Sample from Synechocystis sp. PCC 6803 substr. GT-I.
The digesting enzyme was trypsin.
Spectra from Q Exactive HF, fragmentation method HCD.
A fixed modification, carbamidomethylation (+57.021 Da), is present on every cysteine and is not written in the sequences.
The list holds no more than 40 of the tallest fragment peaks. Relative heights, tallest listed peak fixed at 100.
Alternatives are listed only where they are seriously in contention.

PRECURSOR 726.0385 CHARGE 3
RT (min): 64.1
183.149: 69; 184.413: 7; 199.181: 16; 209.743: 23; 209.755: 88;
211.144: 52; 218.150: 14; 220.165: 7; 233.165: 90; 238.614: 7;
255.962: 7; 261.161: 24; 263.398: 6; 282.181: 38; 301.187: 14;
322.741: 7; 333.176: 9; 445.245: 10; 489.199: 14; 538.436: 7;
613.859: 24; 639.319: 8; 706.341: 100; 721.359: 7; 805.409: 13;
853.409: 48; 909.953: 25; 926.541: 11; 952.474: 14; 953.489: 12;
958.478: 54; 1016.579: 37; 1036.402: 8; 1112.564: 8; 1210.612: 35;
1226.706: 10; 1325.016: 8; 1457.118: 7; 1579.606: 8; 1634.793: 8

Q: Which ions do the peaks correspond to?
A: y2 +AK at 218.150 | y3 +D at 333.176 | y6 +PFE at 706.341 | y7 +V at 805.409 | y8 +F at 952.474 | y14++ at 853.409 | y15++ +I at 909.953 | y16++ +P at 958.478 | y16+++ at 639.319 | b2 +FL at 261.161 | a2 at 233.165 | int(LP-CO) at 183.149 | int(LP) at 211.144 | int(PIA) at 282.181 | int(PIAY) at 445.245 | int(PFED) at 489.199 | int(PIAYFE) at 721.359

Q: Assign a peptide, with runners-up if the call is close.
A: FLPIAYFEDKFVPFEDAK, probability 99%